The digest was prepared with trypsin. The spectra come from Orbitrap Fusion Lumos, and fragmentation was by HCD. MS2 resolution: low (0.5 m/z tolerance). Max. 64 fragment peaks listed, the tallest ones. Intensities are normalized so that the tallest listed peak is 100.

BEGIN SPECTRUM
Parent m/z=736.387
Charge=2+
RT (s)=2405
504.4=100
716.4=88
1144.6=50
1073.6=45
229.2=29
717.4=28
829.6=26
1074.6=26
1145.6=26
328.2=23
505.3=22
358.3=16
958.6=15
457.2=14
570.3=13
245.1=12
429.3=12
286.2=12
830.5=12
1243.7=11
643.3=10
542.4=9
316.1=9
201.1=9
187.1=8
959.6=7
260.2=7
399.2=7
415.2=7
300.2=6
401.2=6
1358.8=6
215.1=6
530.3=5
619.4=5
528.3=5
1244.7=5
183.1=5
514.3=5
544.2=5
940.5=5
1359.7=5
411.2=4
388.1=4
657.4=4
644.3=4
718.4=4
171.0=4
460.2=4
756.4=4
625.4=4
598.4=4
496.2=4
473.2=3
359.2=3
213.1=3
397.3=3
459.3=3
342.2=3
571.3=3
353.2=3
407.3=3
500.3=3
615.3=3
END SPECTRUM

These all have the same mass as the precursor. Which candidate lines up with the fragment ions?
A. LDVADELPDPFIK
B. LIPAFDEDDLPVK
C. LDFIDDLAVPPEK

LDVADELPDPFIK (A).

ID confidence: very high, 99%
Peak identities:
y4	504.4
y6	716.4
y10	1144.6
y9	1073.6
b2	229.2
y6 iso1	717.4
y7	829.6
y9 iso1	1074.6
y10 iso1	1145.6
b3	328.2
y4 iso1	505.3
y8	958.6
y7 iso1	830.5
y11	1243.7
b6	643.3
a2	201.1
y8 iso1	959.6
y2	260.2
b4	399.2
y7++	415.2
a3	300.2
y12	1358.8
y5	619.4
y9-H2O++	528.3
y11 iso1	1244.7
b5	514.3
y12 iso1	1359.7
b6 iso1	644.3
b7	756.4
b6-H2O	625.4
b5-H2O	496.2
y3	407.3
a6	615.3